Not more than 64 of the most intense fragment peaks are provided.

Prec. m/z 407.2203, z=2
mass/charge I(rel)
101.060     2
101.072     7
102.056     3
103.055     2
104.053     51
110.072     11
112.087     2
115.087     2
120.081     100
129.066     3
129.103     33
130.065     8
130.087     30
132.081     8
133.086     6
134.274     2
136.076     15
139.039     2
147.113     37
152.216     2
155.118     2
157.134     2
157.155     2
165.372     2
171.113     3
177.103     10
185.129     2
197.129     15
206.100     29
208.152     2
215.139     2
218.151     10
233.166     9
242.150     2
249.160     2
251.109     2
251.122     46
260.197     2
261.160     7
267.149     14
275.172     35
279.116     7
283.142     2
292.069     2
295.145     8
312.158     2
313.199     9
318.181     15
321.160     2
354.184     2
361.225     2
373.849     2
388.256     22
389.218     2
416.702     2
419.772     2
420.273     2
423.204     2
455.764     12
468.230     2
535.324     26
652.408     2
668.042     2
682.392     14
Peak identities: 120.081 = F immonium, 104.053 = M immonium, 251.122 = a2, 147.113 = y1, 275.172 = y3, 129.103 = y1-H2O, 130.087 = y1-NH3, 535.324 = y5, 388.256 = y4, 318.181 = internal FLG, 682.392 = y6, 267.149 = internal FF-CO, 218.151 = y2, 233.166 = internal FL-CO, 295.145 = internal FF, 261.160 = internal FL, 279.116 = b2, 101.072 = internal GA-CO, 129.066 = internal GA, 171.113 = internal LG, 242.150 = internal LGA, 389.218 = internal FLGA
Hits:
- MFFLGAK [99%]
Monoisotopic mass: 812.4255 Da | Mass error: +0.7 ppm | Matched intensity: 72% | Cleavages seen: 6 of 6 | Taxon: Mus musculus | Precursor neutral mass: 812.426 Da | Order not shown by the fragments: none

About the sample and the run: The sample is from Mus musculus. Recorded for this sample: fraction: SAX fraction pH 11. The enzyme used for digestion was trypsin. Tandem mass spectra were obtained by HCD.